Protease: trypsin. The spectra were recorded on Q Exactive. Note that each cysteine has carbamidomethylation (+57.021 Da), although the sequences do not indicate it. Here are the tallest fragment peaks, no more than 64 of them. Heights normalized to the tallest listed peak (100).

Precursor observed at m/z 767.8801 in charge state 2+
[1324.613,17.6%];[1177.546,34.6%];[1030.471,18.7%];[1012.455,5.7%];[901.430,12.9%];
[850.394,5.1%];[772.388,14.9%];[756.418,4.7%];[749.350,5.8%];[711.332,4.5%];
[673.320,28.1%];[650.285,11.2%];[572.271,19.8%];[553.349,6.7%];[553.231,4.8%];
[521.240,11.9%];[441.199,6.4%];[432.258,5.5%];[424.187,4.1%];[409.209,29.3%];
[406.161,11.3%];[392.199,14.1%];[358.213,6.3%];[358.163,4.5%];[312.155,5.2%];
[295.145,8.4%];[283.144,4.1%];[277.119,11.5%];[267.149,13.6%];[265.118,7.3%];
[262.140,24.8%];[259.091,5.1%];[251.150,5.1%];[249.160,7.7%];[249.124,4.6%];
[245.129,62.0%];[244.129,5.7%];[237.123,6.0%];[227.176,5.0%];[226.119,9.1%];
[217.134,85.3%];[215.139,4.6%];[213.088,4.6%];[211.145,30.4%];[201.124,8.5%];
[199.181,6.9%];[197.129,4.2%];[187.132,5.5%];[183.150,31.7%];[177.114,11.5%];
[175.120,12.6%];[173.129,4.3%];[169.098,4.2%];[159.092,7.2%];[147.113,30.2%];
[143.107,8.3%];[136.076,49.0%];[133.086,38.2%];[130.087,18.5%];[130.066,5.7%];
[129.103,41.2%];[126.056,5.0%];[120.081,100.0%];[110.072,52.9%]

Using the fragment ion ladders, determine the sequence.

Neutral mass 1533.746 Da (precursor m/z 767.8801, 2+).

y fragments, read from the C-terminus, starting with one water and one proton (19.018):
y1 147.113: +128.095 = K
y2 262.140: +115.027 = D
y3 409.209: +147.069 = F
y4 572.271: +163.062 = Y
y5 673.320: +101.049 = T
y6 772.388: +99.068 = V
y7 901.430: +129.042 = E
y8 1030.471: +129.041 = E
y9 1177.546: +147.075 = F
y10 1324.613: +147.067 = F
Last y ion to whole peptide (MH+): 210.14 = a gap that may be L/I + P (this step gives no order)

b series (read from the N-terminus; start 1.007, a proton):
b2 211.145: +210.138 = a gap that may be L/I + P (this step gives no order)
b3 358.213: +147.068 = F

What the steps support is [gap 210.138]FFEEVTYFDK; they leave the rest open.

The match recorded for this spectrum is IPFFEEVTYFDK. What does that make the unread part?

- IP: calculated 210.137, observed 210.138
Peptide mass: 1533.739 Da (calculated).

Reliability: firm
Interpreted peaks: F immonium = 120.081, y1-H2O+ = 129.103, y1-NH3+ = 130.087, Y immonium = 136.076, y1+ = 147.113, internal VT-CO = 173.129, a2+ = 183.150, internal VT = 201.124, b2+ = 211.145, internal PF-CO = 217.134, internal TY-CO = 237.123, y2-H2O+ = 244.129, internal PF = 245.129, internal FE-CO = 249.124, internal EE = 259.091, y2+ = 262.140, internal TY = 265.118, internal FF-CO = 267.149, internal FE = 277.119, internal FF = 295.145, internal EEV = 358.163, b3+ = 358.213, internal PFF = 392.199, internal FEE = 406.161, y3+ = 409.209, internal FFE = 424.187, internal PFFE = 521.240, internal FFEE = 553.231, y4+ = 572.271, internal PFFEE = 650.285, y5+ = 673.320, y11++ = 711.332, internal PFFEEV = 749.350, y6+ = 772.388, y7+ = 901.430, y8-H2O+ = 1012.455, y8+ = 1030.471, y9+ = 1177.546, y10+ = 1324.613